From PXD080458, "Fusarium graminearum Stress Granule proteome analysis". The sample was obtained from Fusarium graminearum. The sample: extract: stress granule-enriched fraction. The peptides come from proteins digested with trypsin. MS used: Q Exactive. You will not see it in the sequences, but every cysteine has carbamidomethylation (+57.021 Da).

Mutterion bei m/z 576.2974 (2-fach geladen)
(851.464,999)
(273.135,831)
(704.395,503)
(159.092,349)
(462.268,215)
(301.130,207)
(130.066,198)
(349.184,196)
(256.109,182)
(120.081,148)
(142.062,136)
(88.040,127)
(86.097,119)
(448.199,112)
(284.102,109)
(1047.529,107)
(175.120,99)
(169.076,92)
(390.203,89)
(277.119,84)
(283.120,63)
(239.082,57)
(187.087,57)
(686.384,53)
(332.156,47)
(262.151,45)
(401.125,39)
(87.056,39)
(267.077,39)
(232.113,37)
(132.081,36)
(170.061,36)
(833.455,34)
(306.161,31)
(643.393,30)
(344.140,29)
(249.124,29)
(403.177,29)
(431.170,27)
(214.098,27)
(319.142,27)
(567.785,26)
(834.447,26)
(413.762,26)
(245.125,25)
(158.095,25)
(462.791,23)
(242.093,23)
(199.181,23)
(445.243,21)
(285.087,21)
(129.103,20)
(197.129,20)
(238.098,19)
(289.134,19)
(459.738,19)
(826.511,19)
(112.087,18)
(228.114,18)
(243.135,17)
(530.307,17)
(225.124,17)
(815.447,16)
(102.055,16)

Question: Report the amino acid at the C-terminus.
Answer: R, that is, arginine.

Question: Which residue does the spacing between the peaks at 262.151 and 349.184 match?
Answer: The residue mass of serine (S) is 87.032, which matches the gap of 87.033.

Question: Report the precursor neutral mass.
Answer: 1150.580 Da, the result of (m/z minus 1.00728) times 2.

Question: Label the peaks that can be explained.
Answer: Imm-L/I (86.097), a1 (87.056), Imm-E (102.055), Imm-R-NH3 (112.087), Imm-F (120.081), y1-NH3 (158.095), Imm-W (159.092), y1 (175.120), int EL-H2O (225.124), int EL (243.135), y2-NH3 (245.125), int FE-CO (249.124), y2 (262.151), a2 (273.135), int FE (277.119), b2-H2O (283.120), b2-NH3 (284.102), b2 (301.130), y3-NH3 (332.156), y3 (349.184), int FEL (390.203), b3-NH3 (431.170), y4-NH3 (445.243), b3 (448.199), y4 (462.268), prec-NH3++ (567.785), y6-H2O (686.384), y6 (704.395), y7-H2O (833.455), y7 (851.464)

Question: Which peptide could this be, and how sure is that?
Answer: NWFELISSR
Est. probability: 99%

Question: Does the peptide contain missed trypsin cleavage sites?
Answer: None present.